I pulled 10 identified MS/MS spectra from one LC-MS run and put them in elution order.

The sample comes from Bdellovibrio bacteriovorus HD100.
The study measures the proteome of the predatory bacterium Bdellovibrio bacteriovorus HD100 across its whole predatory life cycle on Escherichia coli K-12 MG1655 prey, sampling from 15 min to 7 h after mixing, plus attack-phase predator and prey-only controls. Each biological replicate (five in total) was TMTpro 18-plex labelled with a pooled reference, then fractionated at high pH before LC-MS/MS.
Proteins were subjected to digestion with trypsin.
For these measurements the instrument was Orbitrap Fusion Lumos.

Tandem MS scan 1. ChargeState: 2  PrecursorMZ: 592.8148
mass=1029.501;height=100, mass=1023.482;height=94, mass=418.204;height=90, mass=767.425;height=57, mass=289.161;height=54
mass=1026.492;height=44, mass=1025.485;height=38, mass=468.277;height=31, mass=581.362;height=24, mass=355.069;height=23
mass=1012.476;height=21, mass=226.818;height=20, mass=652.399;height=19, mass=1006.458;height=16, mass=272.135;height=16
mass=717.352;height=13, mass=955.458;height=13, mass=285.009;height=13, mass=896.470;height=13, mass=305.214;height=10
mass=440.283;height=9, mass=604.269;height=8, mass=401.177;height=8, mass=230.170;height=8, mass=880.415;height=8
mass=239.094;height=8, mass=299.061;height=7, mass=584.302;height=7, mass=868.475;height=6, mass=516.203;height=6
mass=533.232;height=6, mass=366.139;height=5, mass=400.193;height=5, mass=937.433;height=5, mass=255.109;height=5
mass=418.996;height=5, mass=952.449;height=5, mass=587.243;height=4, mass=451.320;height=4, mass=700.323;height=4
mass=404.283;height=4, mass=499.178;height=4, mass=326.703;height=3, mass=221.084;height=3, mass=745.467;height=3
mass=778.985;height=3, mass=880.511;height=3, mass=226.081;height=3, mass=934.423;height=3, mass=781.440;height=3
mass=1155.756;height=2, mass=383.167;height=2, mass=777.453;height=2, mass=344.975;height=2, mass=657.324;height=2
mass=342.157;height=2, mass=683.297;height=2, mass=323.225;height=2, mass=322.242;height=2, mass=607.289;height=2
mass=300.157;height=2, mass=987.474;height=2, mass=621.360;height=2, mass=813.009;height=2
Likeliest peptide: (tmtpro)-YLADENR
Assignment confidence: 95%
Precursor mass error: -0.6 ppm | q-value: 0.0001
Identified fragments: 418.204 y3, 767.425 b4, 289.161 y2, 468.277 b1, 581.362 b2, 652.399 b3, 272.135 y2-NH3, 717.352 y6, 896.470 b5, 305.214 intact tag, 440.283 a1, 604.269 y5, 401.177 y3-NH3, 584.302 p-NH3++, 868.475 a5, 516.203 y4-NH3, 533.232 y4, 400.193 y3-H2O, 587.243 y5-NH3, 700.323 y6-NH3, 300.157 internal-LAD

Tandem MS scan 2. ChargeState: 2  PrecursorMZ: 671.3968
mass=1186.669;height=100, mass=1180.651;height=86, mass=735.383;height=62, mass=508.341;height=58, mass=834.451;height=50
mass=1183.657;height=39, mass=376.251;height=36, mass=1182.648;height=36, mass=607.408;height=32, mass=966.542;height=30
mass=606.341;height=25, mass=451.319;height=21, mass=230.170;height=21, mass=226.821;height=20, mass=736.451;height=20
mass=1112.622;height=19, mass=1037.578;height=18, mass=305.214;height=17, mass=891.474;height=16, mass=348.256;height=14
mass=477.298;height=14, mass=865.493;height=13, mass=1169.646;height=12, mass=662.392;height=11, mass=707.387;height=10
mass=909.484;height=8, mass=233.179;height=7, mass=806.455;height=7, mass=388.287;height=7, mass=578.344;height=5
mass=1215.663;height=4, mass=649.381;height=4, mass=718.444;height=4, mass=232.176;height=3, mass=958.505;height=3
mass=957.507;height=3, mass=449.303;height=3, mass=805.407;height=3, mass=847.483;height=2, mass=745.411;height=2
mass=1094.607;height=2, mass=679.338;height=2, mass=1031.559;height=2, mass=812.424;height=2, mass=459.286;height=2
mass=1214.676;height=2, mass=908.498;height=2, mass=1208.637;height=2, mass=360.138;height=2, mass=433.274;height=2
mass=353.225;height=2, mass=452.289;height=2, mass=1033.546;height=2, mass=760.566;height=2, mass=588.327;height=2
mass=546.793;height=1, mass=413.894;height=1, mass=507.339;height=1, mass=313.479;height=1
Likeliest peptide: (tmtpro)-ATEEVGK(tmtpro)
Assignment confidence: 99%
Precursor mass error: -0.5 ppm | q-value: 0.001
Identified fragments: 735.383 b4, 508.341 y2, 834.451 b5, 376.251 b1, 607.408 y3, 966.542 y6, 606.341 b3, 451.319 y1, 736.451 y4, 305.214 intact tag, 891.474 b6, 348.256 a1, 477.298 b2, 865.493 y5, 662.392 p-H2O++, 707.387 a4, 806.455 a5, 578.344 a3, 718.444 y4-H2O, 449.303 a2, 847.483 y5-H2O, 459.286 b2-H2O, 360.138 internal-TEE, 588.327 b3-H2O

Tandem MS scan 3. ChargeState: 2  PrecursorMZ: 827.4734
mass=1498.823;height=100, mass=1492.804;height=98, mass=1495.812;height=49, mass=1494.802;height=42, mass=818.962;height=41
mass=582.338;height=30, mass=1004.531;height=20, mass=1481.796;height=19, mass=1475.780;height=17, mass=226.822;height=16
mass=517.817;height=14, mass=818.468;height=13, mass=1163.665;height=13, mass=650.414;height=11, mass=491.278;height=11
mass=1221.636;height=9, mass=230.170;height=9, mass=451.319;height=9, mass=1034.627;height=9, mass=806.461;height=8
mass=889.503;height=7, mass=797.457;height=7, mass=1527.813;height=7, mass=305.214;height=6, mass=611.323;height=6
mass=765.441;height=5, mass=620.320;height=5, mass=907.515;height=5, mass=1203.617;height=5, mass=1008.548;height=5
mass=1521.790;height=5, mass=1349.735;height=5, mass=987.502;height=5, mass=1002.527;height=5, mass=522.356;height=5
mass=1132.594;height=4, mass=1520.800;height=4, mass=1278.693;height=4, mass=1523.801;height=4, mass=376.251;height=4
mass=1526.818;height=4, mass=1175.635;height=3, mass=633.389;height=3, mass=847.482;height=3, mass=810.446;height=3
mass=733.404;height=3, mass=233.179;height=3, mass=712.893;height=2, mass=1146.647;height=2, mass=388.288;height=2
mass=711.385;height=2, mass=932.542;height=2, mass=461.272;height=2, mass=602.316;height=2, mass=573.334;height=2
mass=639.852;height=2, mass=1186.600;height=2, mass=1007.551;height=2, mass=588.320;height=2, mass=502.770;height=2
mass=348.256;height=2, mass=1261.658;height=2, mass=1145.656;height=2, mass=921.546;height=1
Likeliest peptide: (tmtpro)-ADELRDQAK(tmtpro)
Assignment confidence: 99%
Precursor mass error: -1.2 ppm | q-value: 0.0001
Identified fragments: 818.962 p-NH3++, 582.338 y7++, 1004.531 b6, 517.817 y6++, 818.468 p-H2O++, 1163.665 y7, 650.414 y3, 491.278 b2, 451.319 y1, 1034.627 y6, 889.503 b5, 305.214 intact tag, 765.441 y4, 620.320 b3, 1203.617 b8, 987.502 b6-NH3, 522.356 y2, 1132.594 b7, 1278.693 y8, 376.251 b1, 1175.635 a8, 633.389 y3-NH3, 733.404 b4, 1146.647 y7-NH3, 461.272 y5++, 602.316 b8++, 573.334 y7-H2O++, 639.852 y8++, 1186.600 b8-NH3, 502.770 b6++, 348.256 a1, 1261.658 y8-NH3, 1145.656 y7-H2O, 921.546 y5

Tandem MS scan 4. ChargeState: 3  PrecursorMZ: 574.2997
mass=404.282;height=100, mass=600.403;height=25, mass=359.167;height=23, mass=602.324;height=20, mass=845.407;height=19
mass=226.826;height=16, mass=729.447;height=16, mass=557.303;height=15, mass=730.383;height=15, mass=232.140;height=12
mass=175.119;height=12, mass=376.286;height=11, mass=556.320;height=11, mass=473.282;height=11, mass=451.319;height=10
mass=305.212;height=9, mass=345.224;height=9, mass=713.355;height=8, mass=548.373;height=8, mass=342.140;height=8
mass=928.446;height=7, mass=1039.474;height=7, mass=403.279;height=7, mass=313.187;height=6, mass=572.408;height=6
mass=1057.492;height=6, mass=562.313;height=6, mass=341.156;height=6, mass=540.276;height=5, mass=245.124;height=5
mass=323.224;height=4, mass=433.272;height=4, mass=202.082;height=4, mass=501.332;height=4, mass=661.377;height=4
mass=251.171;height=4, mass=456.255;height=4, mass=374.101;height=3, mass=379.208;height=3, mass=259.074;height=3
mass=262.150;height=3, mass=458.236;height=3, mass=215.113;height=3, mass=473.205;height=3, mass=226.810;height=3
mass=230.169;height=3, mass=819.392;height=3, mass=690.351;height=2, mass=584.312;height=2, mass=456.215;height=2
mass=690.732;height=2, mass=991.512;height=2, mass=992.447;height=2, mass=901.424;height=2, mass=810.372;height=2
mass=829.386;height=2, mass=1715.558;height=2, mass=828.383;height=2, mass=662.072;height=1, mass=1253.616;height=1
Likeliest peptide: (tmtpro)-VPVEM(ox)DQEQIGR
Assignment confidence: 99%
Precursor mass error: -0.8 ppm | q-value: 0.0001
Identified fragments: 404.282 b1, 600.403 b3, 602.324 y5, 845.407 y7, 729.447 b4, 730.383 y6, 232.140 y2, 175.119 y1, 376.286 a1, 473.282 y4, 305.212 intact tag, 345.224 y3, 713.355 y6-NH3, 928.446 y8-CH4SO, 572.408 a3, 1057.492 y9-CH4SO, 501.332 b2, 456.255 y4-NH3, 215.113 y2-NH3, 473.205 internal-PVEM(ox), 584.312 y5-H2O, 991.512 b6, 992.447 y8, 828.383 y7-NH3, 1253.616 y11-CH4SO

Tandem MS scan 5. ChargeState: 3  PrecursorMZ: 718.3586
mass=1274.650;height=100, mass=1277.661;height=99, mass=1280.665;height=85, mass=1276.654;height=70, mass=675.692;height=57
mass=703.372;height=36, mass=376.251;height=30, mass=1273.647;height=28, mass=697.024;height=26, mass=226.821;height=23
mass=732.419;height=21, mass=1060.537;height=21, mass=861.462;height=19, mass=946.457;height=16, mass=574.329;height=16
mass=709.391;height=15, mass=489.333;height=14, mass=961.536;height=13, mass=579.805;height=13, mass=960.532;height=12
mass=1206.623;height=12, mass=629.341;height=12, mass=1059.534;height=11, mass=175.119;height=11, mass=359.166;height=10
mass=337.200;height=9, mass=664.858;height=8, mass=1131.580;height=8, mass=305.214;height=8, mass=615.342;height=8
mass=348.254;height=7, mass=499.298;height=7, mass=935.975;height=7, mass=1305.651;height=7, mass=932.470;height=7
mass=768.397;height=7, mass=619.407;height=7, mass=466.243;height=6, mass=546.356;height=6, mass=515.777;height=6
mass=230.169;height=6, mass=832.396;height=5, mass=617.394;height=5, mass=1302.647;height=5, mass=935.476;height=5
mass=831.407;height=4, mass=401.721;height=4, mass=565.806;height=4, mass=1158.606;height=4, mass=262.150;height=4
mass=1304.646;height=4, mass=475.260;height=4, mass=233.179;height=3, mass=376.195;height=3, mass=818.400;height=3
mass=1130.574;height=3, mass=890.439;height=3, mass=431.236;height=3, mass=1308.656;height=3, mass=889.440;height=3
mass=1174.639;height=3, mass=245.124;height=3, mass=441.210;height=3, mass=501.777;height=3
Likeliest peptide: (tmtpro)-RPDEEVQVAM(ox)DAAVM(ox)R
Assignment confidence: 90%
Precursor mass error: -1.7 ppm | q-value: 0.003
Identified fragments: 697.024 p-CH4SO+++, 579.805 b7++, 629.341 b8++, 175.119 y1, 337.200 b3++, 664.858 b9++, 305.214 intact tag, 499.298 y5-CH4SO, 466.243 b5++, 515.777 b6++, 832.396 y8-CH4SO, 831.407 b12++, 401.721 b4++, 1158.606 b7
Further peaks fit a co-eluting peptide: (tmtpro)-ALGADEVVNSR [z=2] - 262.150 y2, 376.195 y3, 475.260 y4, 489.333 b2, 546.356 b3, 574.329 y5, 617.394 b4, 703.372 y6, 732.419 b5, 818.400 y7, 861.462 b6, 889.440 y8, 946.457 y9, 960.532 b7, 1059.534 y10

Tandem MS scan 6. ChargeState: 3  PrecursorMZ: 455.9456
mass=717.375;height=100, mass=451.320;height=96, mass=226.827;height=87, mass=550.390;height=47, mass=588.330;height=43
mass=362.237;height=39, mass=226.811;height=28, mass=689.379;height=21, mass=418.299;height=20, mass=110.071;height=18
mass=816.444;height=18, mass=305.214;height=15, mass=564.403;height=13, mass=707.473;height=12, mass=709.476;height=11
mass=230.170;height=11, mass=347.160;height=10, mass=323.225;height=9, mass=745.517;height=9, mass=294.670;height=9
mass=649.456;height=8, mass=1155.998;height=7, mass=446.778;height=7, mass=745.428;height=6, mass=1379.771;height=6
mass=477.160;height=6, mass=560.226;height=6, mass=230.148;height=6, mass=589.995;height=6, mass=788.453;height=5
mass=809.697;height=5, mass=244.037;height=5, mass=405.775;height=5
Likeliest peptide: (tmtpro)-GPEEVVK(tmtpro)
Assignment confidence: 98%
Precursor mass error: -0.8 ppm | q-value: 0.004
Identified fragments: 717.375 b4, 451.320 y1, 550.390 y2, 588.330 b3, 362.237 b1, 689.379 a4, 816.444 b5, 305.214 intact tag, 649.456 y3, 788.453 a5

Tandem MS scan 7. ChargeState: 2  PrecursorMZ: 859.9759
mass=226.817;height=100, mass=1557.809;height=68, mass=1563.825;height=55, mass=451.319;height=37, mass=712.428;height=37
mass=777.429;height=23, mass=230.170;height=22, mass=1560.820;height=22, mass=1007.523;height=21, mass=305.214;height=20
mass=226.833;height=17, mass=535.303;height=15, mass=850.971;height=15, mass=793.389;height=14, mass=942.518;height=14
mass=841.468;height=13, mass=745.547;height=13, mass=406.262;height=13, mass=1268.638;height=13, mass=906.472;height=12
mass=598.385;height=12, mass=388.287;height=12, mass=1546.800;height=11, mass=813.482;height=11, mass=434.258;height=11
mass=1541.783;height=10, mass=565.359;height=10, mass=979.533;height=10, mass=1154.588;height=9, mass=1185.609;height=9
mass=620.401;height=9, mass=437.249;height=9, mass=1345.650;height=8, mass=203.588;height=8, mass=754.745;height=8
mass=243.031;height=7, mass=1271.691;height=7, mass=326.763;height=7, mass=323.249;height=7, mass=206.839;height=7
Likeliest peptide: (tmtpro)-TELETEFNK(tmtpro)
Assignment confidence: 99%
Precursor mass error: -0.6 ppm | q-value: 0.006
Identified fragments: 451.319 y1, 712.428 y3, 777.429 b4, 1007.523 b6, 305.214 intact tag, 535.303 b2, 850.971 p-H2O++, 942.518 y5, 841.468 y4, 406.262 b1, 1268.638 b8, 565.359 y2, 1154.588 b7

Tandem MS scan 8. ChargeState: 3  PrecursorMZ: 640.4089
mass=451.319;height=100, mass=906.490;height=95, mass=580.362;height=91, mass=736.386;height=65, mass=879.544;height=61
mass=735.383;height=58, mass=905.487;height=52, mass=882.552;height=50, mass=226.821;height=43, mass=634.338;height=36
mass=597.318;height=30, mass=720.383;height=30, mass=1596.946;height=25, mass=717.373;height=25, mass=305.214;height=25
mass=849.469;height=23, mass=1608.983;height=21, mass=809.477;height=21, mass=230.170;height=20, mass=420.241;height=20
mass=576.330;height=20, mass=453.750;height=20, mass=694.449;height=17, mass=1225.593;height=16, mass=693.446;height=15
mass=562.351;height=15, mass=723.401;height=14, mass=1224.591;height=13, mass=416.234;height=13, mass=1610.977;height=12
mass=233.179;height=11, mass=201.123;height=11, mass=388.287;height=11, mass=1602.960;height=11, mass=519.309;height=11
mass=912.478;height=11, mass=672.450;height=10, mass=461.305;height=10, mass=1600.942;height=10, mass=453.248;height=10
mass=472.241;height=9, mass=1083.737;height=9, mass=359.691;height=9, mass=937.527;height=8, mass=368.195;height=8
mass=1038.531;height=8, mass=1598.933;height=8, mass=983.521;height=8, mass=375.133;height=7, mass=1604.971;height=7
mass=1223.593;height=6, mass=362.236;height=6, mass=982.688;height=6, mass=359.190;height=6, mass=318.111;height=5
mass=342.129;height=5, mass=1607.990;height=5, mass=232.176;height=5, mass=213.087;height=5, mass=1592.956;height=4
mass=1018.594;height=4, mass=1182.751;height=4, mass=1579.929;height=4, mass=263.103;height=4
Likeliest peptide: (tmtpro)-GVDFLTVK(tmtpro)K(tmtpro)
Assignment confidence: 90%
Precursor mass error: -1.3 ppm | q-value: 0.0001
Identified fragments: 451.319 y1, 305.214 intact tag, 576.330 b3, 723.401 b4, 672.450 y6++, 461.305 b2, 1083.737 y4, 937.527 b6, 362.236 b1, 982.688 y3, 1018.594 b7-H2O
Further peaks fit a co-eluting peptide: (tmtpro)-DVDTLGMADIEK(tmtpro) [z=3] - 519.309 b2, 580.362 y2, 634.338 b3, 693.446 y3, 735.383 b4, 905.487 b6

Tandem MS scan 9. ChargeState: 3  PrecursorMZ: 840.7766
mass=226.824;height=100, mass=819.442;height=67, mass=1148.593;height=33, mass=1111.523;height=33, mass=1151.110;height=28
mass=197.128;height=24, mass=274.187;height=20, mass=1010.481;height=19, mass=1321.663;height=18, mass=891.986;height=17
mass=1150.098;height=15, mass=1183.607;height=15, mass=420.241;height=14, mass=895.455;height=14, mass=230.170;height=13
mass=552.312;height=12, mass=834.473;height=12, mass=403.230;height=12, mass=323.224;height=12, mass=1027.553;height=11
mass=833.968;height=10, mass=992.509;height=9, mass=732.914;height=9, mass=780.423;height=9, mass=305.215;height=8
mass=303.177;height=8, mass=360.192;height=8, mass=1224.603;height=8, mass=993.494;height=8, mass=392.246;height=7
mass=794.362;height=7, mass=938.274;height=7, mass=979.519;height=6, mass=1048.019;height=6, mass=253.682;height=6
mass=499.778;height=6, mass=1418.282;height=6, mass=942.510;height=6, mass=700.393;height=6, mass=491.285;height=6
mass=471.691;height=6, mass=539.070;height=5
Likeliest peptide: (tmtpro)-DAM(ox)TDK(tmtpro)IEVVFEDEVR
Assignment confidence: 90%
Precursor mass error: +0.2 ppm | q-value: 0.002
Identified fragments: 819.442 p-CH4SO+++, 274.187 y2, 420.241 b1, 834.473 y11++ iso1, 403.230 y3, 833.968 y11++, 992.509 y8, 305.215 intact tag, 392.246 a1, 794.362 y6, 700.393 b7++, 491.285 b2

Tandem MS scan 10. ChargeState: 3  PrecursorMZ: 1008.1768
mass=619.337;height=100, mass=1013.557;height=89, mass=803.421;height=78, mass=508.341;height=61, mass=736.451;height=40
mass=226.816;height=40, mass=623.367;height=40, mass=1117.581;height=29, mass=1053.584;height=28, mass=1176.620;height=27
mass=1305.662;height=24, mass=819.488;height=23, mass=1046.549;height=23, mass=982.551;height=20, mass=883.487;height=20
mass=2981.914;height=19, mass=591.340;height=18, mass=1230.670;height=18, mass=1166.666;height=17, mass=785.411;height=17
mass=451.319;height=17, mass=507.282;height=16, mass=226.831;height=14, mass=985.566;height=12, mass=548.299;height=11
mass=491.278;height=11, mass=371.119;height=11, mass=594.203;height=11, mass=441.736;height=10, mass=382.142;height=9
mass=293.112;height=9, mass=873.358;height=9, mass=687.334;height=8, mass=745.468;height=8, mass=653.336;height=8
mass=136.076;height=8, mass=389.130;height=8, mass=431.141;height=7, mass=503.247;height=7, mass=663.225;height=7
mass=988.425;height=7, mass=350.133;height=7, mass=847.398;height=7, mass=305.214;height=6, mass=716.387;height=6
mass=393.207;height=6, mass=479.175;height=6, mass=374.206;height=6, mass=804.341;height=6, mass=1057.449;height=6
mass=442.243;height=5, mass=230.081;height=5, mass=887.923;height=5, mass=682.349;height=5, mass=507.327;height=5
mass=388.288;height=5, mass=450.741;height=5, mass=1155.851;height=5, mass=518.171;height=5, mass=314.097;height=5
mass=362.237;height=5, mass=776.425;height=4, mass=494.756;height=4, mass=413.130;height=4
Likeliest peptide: (tmtpro)-GEGAPSPIYEGEDSVIAYM(ox)LDGK(tmtpro)
Assignment confidence: 99%
Precursor mass error: -1.7 ppm | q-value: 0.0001
Identified fragments: 619.337 b4, 1013.557 b8, 803.421 b6, 508.341 y2, 736.451 y4, 623.367 y3, 1117.581 y7, 1053.584 y7-CH4SO, 1176.620 b9, 1305.662 b10, 819.488 y5-CH4SO, 1046.549 y6, 982.551 y6-CH4SO, 883.487 y5, 591.340 a4, 1230.670 y8, 1166.666 y8-CH4SO, 785.411 b6-H2O, 451.319 y1, 985.566 a8, 548.299 b3, 491.278 b2, 382.142 internal-AYM(ox), 293.112 internal-YE, 687.334 internal-PSPIYE, 136.076 immonium Y, 389.130 internal-GEDS, 431.141 internal-EGED, 503.247 internal-PIYE, 350.133 internal-YEG, 305.214 intact tag, 716.387 b5, 479.175 internal-YEGE, 374.206 internal-PIY, 442.243 y5++, 362.237 b1